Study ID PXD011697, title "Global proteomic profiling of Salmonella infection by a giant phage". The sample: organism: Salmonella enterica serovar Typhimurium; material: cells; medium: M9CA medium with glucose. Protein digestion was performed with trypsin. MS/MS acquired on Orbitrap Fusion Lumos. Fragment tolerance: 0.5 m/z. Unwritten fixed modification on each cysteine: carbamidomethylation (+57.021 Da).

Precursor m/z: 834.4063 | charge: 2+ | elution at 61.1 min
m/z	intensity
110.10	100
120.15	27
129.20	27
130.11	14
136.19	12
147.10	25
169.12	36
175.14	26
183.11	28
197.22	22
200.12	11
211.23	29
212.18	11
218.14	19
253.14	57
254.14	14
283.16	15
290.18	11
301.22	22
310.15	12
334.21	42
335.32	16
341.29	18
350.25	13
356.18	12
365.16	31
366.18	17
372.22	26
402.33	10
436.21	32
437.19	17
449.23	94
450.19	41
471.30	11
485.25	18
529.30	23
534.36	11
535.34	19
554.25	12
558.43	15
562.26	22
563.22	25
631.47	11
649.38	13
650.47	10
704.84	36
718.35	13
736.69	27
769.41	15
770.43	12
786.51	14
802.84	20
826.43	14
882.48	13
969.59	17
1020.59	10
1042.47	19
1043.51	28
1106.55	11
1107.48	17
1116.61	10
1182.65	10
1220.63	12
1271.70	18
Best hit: [Delta:H(2)C(2)]-VAHDISSYSFVAM[Oxidation]AK
Match probability: 0.90
PTMs: an acetaldehyde adduct on the N-terminus and oxidation on M13
Matched intensity: 40%
Backbone bonds with an ion: 11 of 14
Neutral mass: 1666.798 Da
Marked peaks: Imm-H (110.10); Imm-F (120.15); Imm-Y (136.19); y1 (147.10); a2 (169.12); b2 (197.22); y2-H2O (200.12); y2 (218.14); b3 (334.21); y3 (365.16); y4 (436.21); b4 (449.23); a5 (534.36); y5 (535.34); b5 (562.26); b6 (649.38); b7-H2O (718.35); y7 (769.41); y10 (1106.55)